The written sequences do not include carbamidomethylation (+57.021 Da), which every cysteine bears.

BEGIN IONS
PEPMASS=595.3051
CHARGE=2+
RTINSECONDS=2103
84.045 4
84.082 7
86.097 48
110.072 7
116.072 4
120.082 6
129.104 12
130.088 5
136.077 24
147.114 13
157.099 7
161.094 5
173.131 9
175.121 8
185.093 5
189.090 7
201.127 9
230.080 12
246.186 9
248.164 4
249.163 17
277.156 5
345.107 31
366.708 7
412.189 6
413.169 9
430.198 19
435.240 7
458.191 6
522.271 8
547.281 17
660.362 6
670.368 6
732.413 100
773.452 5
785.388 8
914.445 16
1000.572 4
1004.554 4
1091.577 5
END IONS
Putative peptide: GGDDIPLSPYR, 99%
Formula: C52H80N14O18
Calculated monoisotopic mass: 1188.5775 Da
Precursor error: +15.2 ppm
Share of listed intensity explained: 61%
Backbone bonds with an ion: 6 of 10
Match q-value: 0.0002
From protein: Filamin-B (FLNB, O75369)
Protein positions: 1595-1605
Peptide ends: one end was not made by the enzyme
Order not fixed by the main ion series: G1-D3, P6-L7, P9-Y10
Peak annotations: imm. L/I at 86.10, imm. Y at 136.08, internal SP-CO at 157.10, internal LS-CO at 173.13, y1 at 175.12, internal SP at 185.09, internal LS at 201.13, b3 at 230.08, b4 at 345.11, y6++ at 366.71, a5 at 430.20, y3 at 435.24, b5 at 458.19, y4 at 522.27, y6 at 732.41

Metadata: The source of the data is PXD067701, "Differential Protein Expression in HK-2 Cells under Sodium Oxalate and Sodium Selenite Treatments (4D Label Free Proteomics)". Sample species: Homo sapiens. Sample conditions: strain: HK-2; material: cells. The proteins underwent trypsin digestion. Which instrument and fragmentation? Q Exactive and HCD.